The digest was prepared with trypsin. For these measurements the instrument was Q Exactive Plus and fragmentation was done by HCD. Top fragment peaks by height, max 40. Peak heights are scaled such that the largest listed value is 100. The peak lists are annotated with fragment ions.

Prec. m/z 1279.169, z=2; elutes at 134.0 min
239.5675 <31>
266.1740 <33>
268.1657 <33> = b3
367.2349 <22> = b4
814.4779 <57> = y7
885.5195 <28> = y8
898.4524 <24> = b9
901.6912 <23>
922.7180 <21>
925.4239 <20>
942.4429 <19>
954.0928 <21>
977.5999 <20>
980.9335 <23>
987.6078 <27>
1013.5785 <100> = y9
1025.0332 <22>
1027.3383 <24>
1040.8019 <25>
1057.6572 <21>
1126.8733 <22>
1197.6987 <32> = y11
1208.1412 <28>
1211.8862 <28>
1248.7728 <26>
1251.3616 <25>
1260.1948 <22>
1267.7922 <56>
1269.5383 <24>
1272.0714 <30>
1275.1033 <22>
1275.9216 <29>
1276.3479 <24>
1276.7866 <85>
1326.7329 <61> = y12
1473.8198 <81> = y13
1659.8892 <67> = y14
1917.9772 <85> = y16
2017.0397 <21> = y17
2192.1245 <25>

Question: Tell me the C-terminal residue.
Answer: The residue is arginine (R).

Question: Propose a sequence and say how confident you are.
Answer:
  PAVVSSVEEWFEAIQAGQVELIR | confident

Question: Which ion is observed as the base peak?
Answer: The peak at m/z 1013.5785 is the ion y9, which here means the last 9 residues (QAGQVELIR), charge 1+.